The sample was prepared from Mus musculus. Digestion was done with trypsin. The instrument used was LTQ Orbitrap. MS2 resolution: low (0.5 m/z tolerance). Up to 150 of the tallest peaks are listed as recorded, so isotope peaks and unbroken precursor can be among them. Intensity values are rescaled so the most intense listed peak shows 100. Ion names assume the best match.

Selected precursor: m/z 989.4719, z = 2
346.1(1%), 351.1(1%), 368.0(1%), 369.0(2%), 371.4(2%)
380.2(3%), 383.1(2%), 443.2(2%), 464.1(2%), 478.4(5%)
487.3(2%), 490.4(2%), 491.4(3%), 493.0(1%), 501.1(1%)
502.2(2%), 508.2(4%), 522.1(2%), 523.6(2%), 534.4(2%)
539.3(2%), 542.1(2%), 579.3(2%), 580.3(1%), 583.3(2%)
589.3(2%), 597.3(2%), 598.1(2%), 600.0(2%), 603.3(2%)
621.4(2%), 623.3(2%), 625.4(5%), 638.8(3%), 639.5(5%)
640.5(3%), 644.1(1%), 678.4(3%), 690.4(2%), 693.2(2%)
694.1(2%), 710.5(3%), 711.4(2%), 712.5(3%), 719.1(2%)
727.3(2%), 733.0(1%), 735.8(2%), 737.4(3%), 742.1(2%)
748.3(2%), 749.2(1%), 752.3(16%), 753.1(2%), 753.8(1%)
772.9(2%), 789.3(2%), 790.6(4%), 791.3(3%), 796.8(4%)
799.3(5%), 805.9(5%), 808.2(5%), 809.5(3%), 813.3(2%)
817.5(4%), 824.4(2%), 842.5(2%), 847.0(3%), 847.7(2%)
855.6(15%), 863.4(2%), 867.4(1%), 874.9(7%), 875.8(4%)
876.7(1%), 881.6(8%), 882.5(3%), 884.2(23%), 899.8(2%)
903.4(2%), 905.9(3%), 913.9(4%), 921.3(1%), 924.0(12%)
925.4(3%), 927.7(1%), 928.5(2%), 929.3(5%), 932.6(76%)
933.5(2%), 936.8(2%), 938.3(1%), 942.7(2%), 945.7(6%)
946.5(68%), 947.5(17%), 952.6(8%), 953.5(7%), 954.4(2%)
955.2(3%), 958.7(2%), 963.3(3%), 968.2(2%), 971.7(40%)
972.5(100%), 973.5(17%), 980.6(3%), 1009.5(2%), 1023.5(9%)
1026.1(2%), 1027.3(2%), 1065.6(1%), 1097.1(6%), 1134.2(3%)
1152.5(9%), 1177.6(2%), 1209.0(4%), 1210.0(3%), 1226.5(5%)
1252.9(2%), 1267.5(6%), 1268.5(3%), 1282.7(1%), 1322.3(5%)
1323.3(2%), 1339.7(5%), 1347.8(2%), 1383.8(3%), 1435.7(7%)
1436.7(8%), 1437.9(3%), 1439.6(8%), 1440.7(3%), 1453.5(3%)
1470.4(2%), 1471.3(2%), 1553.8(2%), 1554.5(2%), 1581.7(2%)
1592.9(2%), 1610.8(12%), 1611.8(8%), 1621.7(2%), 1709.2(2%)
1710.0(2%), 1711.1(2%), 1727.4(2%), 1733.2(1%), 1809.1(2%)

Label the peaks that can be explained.
380.2 -> y3; 508.2 -> y4; 539.3 -> b6; 579.3 -> b7-NH3; 752.3 -> y6; 805.9 -> y15++; 808.2 -> b9-H2O; 855.6 -> y16++; 881.6 -> y7; 882.5 -> y7 iso1; 884.2 -> y17++; 932.6 -> y18++; 952.6 -> y8; 955.2 -> b10; 1023.5 -> y9; 1152.5 -> y10; 1226.5 -> b13; 1267.5 -> y11; 1268.5 -> y11 iso1; 1339.7 -> b14; 1439.6 -> y13; 1440.7 -> y13 iso1; 1453.5 -> b15-NH3; 1553.8 -> y14; 1610.8 -> y15; 1611.8 -> y15 iso1

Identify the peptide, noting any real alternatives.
{"NPGVGNGDDEAAELMQQVK[Label:13C(6)]": 0.99}

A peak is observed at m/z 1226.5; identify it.
m/z 1226.5 is labelled b13, which refers to the first 13 residues (NPGVGNGDDEAAE), charge 1+.

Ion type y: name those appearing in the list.
y3, y4, y6, y7, y8, y9, y10, y11, y13, y14, y15, y16, y17 and y18.

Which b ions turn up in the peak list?
b6, b10, b13 and b14.